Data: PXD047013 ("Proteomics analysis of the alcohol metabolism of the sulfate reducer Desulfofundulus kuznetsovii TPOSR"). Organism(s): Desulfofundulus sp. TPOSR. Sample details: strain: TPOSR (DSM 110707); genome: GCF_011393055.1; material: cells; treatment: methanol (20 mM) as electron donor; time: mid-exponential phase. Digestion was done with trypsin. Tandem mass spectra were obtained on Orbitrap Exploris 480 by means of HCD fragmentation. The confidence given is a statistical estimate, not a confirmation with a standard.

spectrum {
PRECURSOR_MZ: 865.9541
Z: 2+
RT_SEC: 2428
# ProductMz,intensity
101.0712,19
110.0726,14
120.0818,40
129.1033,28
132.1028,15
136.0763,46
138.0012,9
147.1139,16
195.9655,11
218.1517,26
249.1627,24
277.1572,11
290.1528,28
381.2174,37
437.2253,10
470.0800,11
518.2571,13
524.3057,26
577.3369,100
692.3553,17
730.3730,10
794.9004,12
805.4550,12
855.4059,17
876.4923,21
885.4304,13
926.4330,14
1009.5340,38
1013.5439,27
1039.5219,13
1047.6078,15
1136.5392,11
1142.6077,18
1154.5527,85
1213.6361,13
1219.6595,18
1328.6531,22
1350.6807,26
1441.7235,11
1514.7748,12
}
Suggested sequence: AAFIDAEHALDPVYAK (confidence 90%)
Mass error: +15.1 ppm
Intensity explained: 71%
Cleavages seen: 12 of 15
Specificity: one end was not made by the enzyme
Order taken from the database: A6-E7, P12-V13
Interpreted peaks:
m/z 110.0726: imm H
m/z 120.0818: imm F
m/z 129.1033: y1-H2O
m/z 136.0763: imm Y
m/z 147.1139: y1
m/z 218.1517: y2
m/z 290.1528: b3
m/z 381.2174: y3
m/z 518.2571: b5
m/z 577.3369: y5
m/z 692.3553: y6
m/z 794.9004: y14^2
m/z 805.4550: y7
m/z 855.4059: b8
m/z 876.4923: y8
m/z 926.4330: b9
m/z 1013.5439: y9
m/z 1039.5219: b10
m/z 1136.5392: b11-H2O
m/z 1154.5527: b11
m/z 1213.6361: y11
m/z 1328.6531: y12
m/z 1350.6807: b13
m/z 1441.7235: y13